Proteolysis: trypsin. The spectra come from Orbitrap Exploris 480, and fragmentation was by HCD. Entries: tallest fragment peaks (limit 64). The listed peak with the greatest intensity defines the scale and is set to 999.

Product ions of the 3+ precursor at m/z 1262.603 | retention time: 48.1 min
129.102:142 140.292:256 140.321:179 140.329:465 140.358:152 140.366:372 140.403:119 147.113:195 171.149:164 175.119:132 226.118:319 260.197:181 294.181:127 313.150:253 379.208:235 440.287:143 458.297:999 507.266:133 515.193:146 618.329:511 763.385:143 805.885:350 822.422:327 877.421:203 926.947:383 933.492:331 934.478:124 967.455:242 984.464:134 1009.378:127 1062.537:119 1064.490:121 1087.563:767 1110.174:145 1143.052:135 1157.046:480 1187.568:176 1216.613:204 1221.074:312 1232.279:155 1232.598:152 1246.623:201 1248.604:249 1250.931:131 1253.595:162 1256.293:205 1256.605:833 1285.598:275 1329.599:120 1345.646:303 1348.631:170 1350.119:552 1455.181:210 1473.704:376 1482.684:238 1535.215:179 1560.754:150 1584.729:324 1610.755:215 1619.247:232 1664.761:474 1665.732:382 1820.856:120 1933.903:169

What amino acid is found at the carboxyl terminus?
Lysine (K).

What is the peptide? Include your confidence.
PQSPQQRPPLLQQC[Carbamidomethyl]C[Carbamidomethyl]N[Deamidated]ELHQEEPLC[Carbamidomethyl]VC[Carbamidomethyl]PTLK
Match confidence: 95%

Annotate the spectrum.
{"y4": 458.30, "precursor-H2O^3": 1256.61, "y9": 1087.56, "b22^2": 1350.12, "y5": 618.33, "b19^2": 1157.05, "b27^2": 1664.76, "y15^2": 926.95, "y12": 1473.70, "y13^2": 805.89, "b7": 822.42, "b26^2": 1584.73, "b2": 226.12, "b20^2": 1221.07, "y11": 1345.65, "b21^2": 1285.60, "b3": 313.15, "b16^2": 967.46, "y24^2": 1482.68, "internal LHQ": 379.21, "y13": 1610.76, "b24^2": 1455.18, "y10": 1216.61, "y7": 877.42, "y1": 147.11, "y2": 260.20, "b25^2": 1535.22, "y29^3": 1187.57, "b16": 1933.90, "y25^2": 1560.75, "y4-H2O": 440.29, "y1-H2O": 129.10, "y16^2": 984.46, "y17^2": 1064.49}